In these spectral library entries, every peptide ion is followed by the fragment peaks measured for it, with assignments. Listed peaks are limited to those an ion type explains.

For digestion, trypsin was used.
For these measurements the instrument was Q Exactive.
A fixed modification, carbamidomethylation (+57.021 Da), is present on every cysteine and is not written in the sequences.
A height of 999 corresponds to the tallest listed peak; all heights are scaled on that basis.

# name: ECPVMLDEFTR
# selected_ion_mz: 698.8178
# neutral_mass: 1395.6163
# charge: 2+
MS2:
* 169.1335 -> 999 internal-PV-CO
* 1107.5508 -> 956 y9
* 911.4238 -> 942 y7
* 120.0812 -> 601 imm(F)
* 780.3842 -> 472 y6
* 552.2766 -> 445 y4
* 197.1284 -> 364 internal-PV
* 102.0553 -> 291 a1
* 175.1189 -> 260 y1
* 1010.4894 -> 186 y8
* 667.3037 -> 163 y5
* 290.0808 -> 124 b2
* 423.2336 -> 113 y3
* 262.0847 -> 104 a2
* 272.0701 -> 73 b2-H2O
* 133.0431 -> 63 imm(C(cam))
Confidence: near certain, 99%

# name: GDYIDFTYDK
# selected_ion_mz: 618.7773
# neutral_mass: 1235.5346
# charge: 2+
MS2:
* 136.0760 -> 999 imm(Y)
* 120.0812 -> 238 imm(F)
* 129.1027 -> 188 y1-H2O
* 788.3479 -> 153 y6
* 262.1402 -> 147 y2
* 147.1133 -> 127 y1
* 425.2049 -> 127 y3
* 526.2494 -> 81 y4
* 673.3196 -> 77 y5
* 235.1082 -> 67 internal-DF-CO
* 263.1040 -> 63 internal-DF
* 901.4318 -> 62 y7
* 130.0869 -> 57 y1-NH3
* 346.1410 -> 53 internal-DFT-H2O
* 364.1504 -> 47 internal-DFT
* 336.1200 -> 41 b3
* 173.0562 -> 30 b2
* 145.0606 -> 28 a2
* 249.1245 -> 27 internal-FT
* 380.1472 -> 27 internal-TYD
* 279.0988 -> 24 internal-DY
* 251.1036 -> 21 internal-DY-CO
* 221.1291 -> 19 internal-FT-CO
* 244.1298 -> 19 y2-H2O
Confidence: near certain, 99%

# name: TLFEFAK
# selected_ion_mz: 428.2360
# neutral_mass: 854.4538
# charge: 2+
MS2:
* 187.1445 -> 999 a2
* 120.0814 -> 524 imm(F)
* 277.1195 -> 375 internal-FE
* 147.1133 -> 220 y1
* 129.1028 -> 211 y1-H2O
* 218.1502 -> 189 y2
* 365.2194 -> 178 y3
* 641.3316 -> 169 y5
* 249.1236 -> 169 internal-FE-CO
* 130.0867 -> 160 y1-NH3
* 424.1872 -> 85 internal-FEF
* 201.1243 -> 68 y2-NH3
* 494.2629 -> 59 y4
* 215.1398 -> 56 b2
* 191.1182 -> 42 internal-FA-CO
* 233.1655 -> 26 internal-LF-CO
* 261.1602 -> 26 internal-LF
* 200.1398 -> 19 y2-H2O
* 219.1123 -> 19 internal-FA
* 476.2508 -> 17 y4-H2O
* 754.4211 -> 16 y6
* 102.0556 -> 15 imm(E)
Confidence: near certain, 99%

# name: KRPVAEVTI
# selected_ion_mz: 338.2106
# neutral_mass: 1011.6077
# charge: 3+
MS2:
* 681.4065 -> 999 b6
* 653.4110 -> 455 a6
* 132.1024 -> 383 y1
* 752.4797 -> 306 a7
* 268.1770 -> 225 b2-NH3
* 664.3774 -> 213 b6-NH3
* 552.3627 -> 188 b5
* 524.3691 -> 180 a5
* 102.0558 -> 170 imm(E)
* 453.3305 -> 111 a4
* 285.2036 -> 98 b2
* 535.3358 -> 81 b5-NH3
* 233.1505 -> 56 y2
* 481.3260 -> 55 b4
* 464.2993 -> 51 b4-NH3
* 397.2092 -> 50 internal-PVAE
* 780.4777 -> 45 b7
* 215.1384 -> 34 y2-H2O
Confidence: near certain, 99%

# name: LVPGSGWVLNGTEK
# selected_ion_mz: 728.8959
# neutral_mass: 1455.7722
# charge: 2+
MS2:
* 129.1028 -> 999 y1-H2O
* 147.1133 -> 902 y1
* 130.0864 -> 647 y1-NH3
* 185.1658 -> 589 a2
* 213.1600 -> 360 b2
* 258.1454 -> 325 y2-H2O
* 661.3503 -> 311 y6
* 102.0553 -> 282 imm(E)
* 1147.5796 -> 222 y11
* 548.2648 -> 205 y5
* 434.2225 -> 184 y4
* 485.2153 -> 168 internal-PGSGW
* 760.4161 -> 156 y7
* 1090.5454 -> 152 y10
* 242.1135 -> 145 internal-PGS
Confidence: near certain, 99%